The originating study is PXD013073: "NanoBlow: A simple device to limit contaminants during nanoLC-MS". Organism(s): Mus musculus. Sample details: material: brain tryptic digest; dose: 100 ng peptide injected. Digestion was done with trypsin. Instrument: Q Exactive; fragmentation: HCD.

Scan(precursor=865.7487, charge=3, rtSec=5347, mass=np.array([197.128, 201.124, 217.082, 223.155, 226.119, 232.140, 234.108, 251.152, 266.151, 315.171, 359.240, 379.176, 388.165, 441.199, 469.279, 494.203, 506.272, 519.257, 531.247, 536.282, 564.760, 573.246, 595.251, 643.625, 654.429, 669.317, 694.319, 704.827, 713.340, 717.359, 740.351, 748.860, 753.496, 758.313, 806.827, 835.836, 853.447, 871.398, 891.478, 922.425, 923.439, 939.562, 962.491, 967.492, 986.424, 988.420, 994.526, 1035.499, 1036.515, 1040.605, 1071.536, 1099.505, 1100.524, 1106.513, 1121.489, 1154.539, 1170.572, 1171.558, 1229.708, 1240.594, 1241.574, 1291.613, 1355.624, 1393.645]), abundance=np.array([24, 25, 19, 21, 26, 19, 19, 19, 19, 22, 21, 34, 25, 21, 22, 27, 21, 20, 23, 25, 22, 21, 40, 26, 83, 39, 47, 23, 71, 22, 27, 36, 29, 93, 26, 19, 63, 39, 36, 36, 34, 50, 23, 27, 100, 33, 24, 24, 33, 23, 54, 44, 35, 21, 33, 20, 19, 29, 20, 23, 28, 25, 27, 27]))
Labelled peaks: 217.082 = int. TD, 226.119 = int. PQ, 232.140 = y2, 315.171 = b3, 379.176 = y3, 388.165 = int. INC(+57.02), 494.203 = y4, 595.251 = y5, 669.317 = b6, 694.319 = y6-CH4SO, 704.827 = b13-NH3 2+, 713.340 = b13 2+, 740.351 = b7, 748.860 = b14 2+, 758.313 = y6, 853.447 = b8, 871.398 = y7, 922.425 = y8-CH4SO, 967.492 = b9, 986.424 = y8, 1099.505 = y9, 1100.524 = b20-NH3 2+, 1240.594 = b11, 1241.574 = y11, 1355.624 = y12
Shortlist:
#1 KADPQEAINC(+57.02)LNAAIDIYTDM(+15.99)GR, probability 0.99
Modifications: carbamidomethylation on C10 and oxidation on M21; Chemical formula: C108H175N31O39S2; Mass error: +5.3 ppm; Protein match: Beta-soluble NSF attachment protein (Napb, P28663); Location: 94-116; Residues the ladder does not order: K1-D3, P4-E6, C10-L11, G22-R23